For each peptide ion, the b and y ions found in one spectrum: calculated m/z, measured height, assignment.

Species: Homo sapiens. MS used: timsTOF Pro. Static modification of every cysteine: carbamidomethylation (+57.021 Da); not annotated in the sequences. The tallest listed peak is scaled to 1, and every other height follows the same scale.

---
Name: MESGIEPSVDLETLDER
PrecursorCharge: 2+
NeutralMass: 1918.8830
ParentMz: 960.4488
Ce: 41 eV
mass_to_charge: [261.090, 405.144, 518.228, 647.271, 744.323, 762.363, 831.355, 930.424, 990.474, 1089.542, 1176.574, 1273.627, 1402.670]
h: [1.00, 0.97, 0.97, 0.78, 0.57, 0.79, 0.53, 0.31, 0.52, 0.51, 0.54, 0.57, 0.19]
annotation: ["b2", "b4", "b5", "b6", "b7", "y6", "b8", "b9", "y8", "y9", "y10", "y11", "y12"]

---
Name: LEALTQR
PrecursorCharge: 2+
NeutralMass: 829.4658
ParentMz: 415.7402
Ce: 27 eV
mass_to_charge: [303.178, 404.225, 517.309, 528.303, 588.346, 717.389]
h: [0.32, 0.34, 0.35, 0.13, 1.00, 0.87]
annotation: ["y2", "y3", "y4", "b5", "y5", "y6"]

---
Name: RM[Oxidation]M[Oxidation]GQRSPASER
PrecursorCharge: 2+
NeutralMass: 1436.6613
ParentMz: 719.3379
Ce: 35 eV
mass_to_charge: [508.201, 636.259, 646.315, 802.417, 930.475, 987.497]
h: [0.52, 0.66, 1.00, 0.39, 0.30, 0.57]
annotation: ["b4", "b5", "y6", "y7", "y8", "y9"]